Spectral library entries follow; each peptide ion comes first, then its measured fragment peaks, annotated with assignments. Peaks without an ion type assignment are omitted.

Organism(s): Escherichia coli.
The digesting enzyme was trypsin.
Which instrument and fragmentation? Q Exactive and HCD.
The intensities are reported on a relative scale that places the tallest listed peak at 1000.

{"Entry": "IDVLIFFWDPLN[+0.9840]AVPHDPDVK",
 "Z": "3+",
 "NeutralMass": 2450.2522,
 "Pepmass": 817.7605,
 "peaks": [[183.148, 184, "int(PL-CO)"], [185.164, 119, "int(VL-CO)"], [187.107, 79, "int(DV-CO)"], [199.180, 142, "int(LI-CO)"], [201.123, 164, "a2"], [211.143, 59, "int(PL)"], [213.086, 169, "int(DP)"], [213.159, 120, "int(VL)"], [215.101, 129, "int(DV)"], [227.175, 139, "int(LI)"], [229.118, 422, "b2"], [233.165, 224, "int(IF-CO)"], [235.118, 179, "int(PH)"], [246.180, 418, "y2"], [261.160, 158, "int(IF)"], [267.149, 314, "int(FF-CO)"], [295.143, 148, "int(FF)"], [300.192, 90, "a3"], [302.112, 102, "int(WD)"], [326.171, 204, "int(DPL)"], [328.186, 1000, "b3"], [350.146, 223, "int(PHD)"], [397.208, 159, "int(PLN[+0.9840]A)"], [413.275, 99, "a4"], [441.271, 260, "b4"], [449.183, 81, "int(FWD)"], [458.261, 716, "y4"], [496.274, 124, "int(PLN[+0.9840]AV)"], [562.229, 144, "int(PHDPD)"], [573.290, 103, "y5"], [596.251, 67, "int(FFWD)"], [661.292, 98, "int(PHDPDV)"], [710.345, 115, "y6"], [789.389, 56, "y7-H2O"], [807.398, 851, "y7"], [977.505, 95, "y9"], [1092.537, 120, "y10"], [1302.660, 274, "y12"], [1417.690, 74, "y13"]]}
P(correct): 0.99